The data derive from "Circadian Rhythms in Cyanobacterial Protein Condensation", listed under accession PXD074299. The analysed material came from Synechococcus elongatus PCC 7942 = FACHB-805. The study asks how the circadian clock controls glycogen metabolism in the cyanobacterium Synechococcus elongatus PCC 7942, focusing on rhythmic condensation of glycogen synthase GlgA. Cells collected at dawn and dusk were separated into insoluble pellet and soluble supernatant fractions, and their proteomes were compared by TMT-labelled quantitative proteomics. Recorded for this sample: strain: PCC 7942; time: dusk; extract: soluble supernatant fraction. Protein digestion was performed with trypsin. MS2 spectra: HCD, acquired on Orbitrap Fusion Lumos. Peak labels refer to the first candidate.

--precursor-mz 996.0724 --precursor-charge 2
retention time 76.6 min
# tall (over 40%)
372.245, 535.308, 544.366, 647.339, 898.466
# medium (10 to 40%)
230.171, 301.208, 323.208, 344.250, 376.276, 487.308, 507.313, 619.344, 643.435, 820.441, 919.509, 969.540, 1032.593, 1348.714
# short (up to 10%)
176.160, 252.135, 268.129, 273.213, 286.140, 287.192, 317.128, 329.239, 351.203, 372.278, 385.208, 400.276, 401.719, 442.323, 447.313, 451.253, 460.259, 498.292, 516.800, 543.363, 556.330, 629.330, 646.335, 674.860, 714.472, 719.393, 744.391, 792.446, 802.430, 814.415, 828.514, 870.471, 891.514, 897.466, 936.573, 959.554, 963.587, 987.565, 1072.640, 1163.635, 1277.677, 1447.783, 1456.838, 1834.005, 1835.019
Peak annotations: y1 (376.276), y2 (447.313), y3 (544.366), y4 (643.435), y5 (714.472), y6 (828.514), y7 (959.554), y8 (1072.640), y12 (1456.838), b1 (301.208), b2 (372.245), b3 (535.308), b5 (719.393), b6 (820.441), b7 (919.509), b8 (1032.593), b9 (1163.635), b10 (1277.677), b11 (1348.714), b12 (1447.783), b6-H2O (802.430), a1 (273.213), a2 (344.250), a3 (507.313), a6 (792.446), a7 (891.514), precursor-NH3 2+ (987.565), internal PST-H2O (268.129), internal PST (286.140), internal MNA (317.128), internal PSTV (385.208), internal PSTVL (498.292), internal PSTVLM (629.330), intact tag (230.171)
Possible identities:
- [+229.1629]-AAYPSTVLMNAVPAK[+229.1629] - confident
Elemental formula: C85[13C]8H153N19[15N]2O24S
Mass error: -1.2 ppm
Matched intensity: 61%
Backbone bonds with an ion: 13 of 14
Taxon: Synechococcus sp.
Order taken from the database: P4-S5